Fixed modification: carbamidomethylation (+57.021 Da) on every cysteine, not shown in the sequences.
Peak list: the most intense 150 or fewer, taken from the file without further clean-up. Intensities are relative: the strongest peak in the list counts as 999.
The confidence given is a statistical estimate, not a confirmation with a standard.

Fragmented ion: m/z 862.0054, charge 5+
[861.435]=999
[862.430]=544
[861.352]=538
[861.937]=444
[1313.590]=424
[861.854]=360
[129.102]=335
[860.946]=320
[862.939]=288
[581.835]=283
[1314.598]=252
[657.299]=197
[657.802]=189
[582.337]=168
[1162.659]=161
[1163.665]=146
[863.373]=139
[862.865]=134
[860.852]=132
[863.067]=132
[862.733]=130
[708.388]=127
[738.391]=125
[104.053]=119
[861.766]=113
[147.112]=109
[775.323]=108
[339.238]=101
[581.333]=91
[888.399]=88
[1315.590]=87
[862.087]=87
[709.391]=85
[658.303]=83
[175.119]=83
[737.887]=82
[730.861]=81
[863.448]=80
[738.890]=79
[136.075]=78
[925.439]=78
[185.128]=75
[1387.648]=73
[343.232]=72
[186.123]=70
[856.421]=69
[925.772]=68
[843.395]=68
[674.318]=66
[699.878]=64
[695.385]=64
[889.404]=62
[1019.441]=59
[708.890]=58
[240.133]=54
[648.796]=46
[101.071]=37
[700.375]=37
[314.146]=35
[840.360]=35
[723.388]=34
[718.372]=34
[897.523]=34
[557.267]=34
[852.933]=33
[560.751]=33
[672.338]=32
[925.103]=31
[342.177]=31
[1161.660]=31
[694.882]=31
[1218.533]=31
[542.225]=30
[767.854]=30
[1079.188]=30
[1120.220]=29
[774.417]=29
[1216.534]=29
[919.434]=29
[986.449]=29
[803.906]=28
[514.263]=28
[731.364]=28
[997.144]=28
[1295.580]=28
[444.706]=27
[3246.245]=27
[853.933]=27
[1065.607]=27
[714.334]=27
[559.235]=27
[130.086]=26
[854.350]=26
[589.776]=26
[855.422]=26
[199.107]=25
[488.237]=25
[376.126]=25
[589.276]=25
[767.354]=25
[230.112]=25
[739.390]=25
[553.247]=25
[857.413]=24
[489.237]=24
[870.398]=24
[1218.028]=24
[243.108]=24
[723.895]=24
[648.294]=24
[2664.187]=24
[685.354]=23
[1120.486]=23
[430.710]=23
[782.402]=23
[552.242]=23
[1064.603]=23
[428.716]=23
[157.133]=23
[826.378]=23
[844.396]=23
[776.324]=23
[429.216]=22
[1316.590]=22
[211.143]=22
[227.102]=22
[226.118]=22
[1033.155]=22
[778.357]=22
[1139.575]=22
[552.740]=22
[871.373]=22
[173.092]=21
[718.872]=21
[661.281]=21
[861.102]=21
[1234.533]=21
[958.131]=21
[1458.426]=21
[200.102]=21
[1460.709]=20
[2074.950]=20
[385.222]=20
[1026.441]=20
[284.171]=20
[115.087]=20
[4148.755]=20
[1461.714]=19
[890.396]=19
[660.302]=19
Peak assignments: 147.11 is y1 | 284.17 is y2 | 557.27 is y5 | 986.45 is y9 | 1216.53 is y11 | 1313.59 is y12 | 657.30 is y12(2+) | 1218.03 is y22(2+) | 925.10 is y25(3+) | 958.13 is y26(3+) | 844.40 is y38(5+) | 661.28 is b6 | 775.32 is b7 | 888.40 is b8 | 444.71 is b8(2+) | 1019.44 is b9 | 1120.49 is b10 | 560.75 is b10(2+) | 660.30 is b12(2+) | 129.10 is y1-H2O | 130.09 is y1-NH3 | 767.35 is y7-H2O | 1295.58 is y12-H2O | 648.29 is y12-H2O(2+) | 648.80 is y12-NH3(2+) | 200.10 is b4-H2O(2+) | 870.40 is b8-H2O | 871.37 is b8-NH3 | 552.24 is b10-NH3(2+) | 314.15 is internal AQN | 339.24 is internal PLK | 342.18 is internal QNV | 376.13 is internal TCN | 101.07 is Imm-Q | 104.05 is Imm-M | 136.08 is Imm-Y | 552.74 is b10-NH3(2+) isotope | 553.25 is b10-NH3(2+) 2nd isotope | 657.80 is y12(2+) isotope | 658.30 is y12(2+) 2nd isotope | 776.32 is b7 isotope | 889.40 is b8 isotope | 925.44 is y25(3+) isotope | 925.77 is y25(3+) 2nd isotope | 1218.53 is y22(2+) isotope | 1314.60 is y12 isotope
Possible peptides:
1. SSKNEDNIMTAQNVPLKPQTSGYTCNIPTESNLDSGEHK with an M+1 precursor | moderate, 65%
2. SSKNEDNIMTAQN[Deamidated]VPLKPQTSGYTCNIPTESNLDSGEHK | very weak, 10%
3. SSKNEDNIMTAQNVPLKPQTSGYTCN[Deamidated]IPTESNLDSGEHK | very weak, 5%
Precursor neutral mass: 4304.991 Da (M+1 peak)

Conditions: The specimen is from Homo sapiens. The peptides result from digestion with trypsin. MS2 fragmentation method: HCD.